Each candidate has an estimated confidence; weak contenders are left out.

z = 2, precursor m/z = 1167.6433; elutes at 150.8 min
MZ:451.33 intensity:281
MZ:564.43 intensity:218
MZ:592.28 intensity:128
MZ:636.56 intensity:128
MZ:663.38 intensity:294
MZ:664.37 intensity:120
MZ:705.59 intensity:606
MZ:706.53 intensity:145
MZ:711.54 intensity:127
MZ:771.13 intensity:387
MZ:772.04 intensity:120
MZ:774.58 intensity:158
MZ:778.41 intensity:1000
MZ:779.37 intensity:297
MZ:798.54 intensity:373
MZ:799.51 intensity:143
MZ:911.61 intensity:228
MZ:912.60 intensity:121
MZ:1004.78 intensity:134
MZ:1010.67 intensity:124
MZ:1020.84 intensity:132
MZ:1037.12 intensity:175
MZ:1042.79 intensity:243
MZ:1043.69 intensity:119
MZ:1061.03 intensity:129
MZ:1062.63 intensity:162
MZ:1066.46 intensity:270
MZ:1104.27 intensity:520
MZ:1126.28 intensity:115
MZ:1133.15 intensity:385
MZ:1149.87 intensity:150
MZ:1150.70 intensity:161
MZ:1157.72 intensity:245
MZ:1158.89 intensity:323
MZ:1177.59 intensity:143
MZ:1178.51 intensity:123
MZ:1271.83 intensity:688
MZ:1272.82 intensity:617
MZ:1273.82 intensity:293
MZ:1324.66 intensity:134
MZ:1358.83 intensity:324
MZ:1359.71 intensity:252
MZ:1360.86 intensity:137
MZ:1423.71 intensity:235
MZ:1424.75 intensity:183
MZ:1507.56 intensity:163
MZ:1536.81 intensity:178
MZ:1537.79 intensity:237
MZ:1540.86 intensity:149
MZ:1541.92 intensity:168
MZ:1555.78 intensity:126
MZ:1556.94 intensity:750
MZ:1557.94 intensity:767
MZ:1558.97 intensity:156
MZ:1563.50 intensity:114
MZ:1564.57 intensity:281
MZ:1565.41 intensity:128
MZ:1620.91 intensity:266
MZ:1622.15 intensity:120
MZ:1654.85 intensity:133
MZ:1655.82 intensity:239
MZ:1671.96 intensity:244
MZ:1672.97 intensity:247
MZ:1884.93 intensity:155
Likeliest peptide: (tmtpro)-SEAAN(deam)GNLDFVLSFLK(tmtpro) (confidence 98%)
Modifications: a TMTpro tag on the N-terminus, deamidation on N5 and a TMTpro tag on K16; Mass error: -1.9 ppm; Matched intensity: 51%; Bond coverage: 11 of 15; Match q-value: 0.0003; Protein match: Leucine-rich PPR motif-containing protein, mitochondrial (LRPPRC, P42704); Protein positions: 514-529; Organism: Homo sapiens; Neutral mass: 2333.272 Da; Order taken from the database: S1-A3, G6-L8
Ion assignments:
778.41  b5
1557.94  y11 13C
1556.94  y11
1272.82  y8
798.54  y4
1158.89  p-18^2
779.37  b5 13C
663.38  b4
1273.82  y8 13C
451.33  y1
1672.97  y12 13C
1157.72  y7
1671.96  y12
1423.71  b11
911.61  y5
564.43  y2
1424.75  b11 13C
1536.81  b12
1062.63  b8
799.51  y4 13C
1177.59  b9
1324.66  b10
592.28  b3
711.54  y3
1010.67  y6
1178.51  b9 13C
912.60  y5 13C
664.37  b4 13C

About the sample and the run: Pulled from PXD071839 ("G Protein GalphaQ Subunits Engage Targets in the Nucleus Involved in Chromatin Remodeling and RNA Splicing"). The biological material was derived from Homo sapiens. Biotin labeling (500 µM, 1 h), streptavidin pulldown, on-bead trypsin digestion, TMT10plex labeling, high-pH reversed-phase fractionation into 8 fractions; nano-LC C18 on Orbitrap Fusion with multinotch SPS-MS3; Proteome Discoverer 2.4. Sample details: strain: HEK293A; material: cells; extract: streptavidin pulldown of biotinylated proteins; multiplexed conditions: Galphaq(Q209L)-TurboID, Galphaq(wild type)-TurboID, TurboID-CaaX control. The digestion used trypsin. MS/MS on Orbitrap Fusion, fragmentation by CID. The fragment scans are low resolution (about ±0.5 m/z).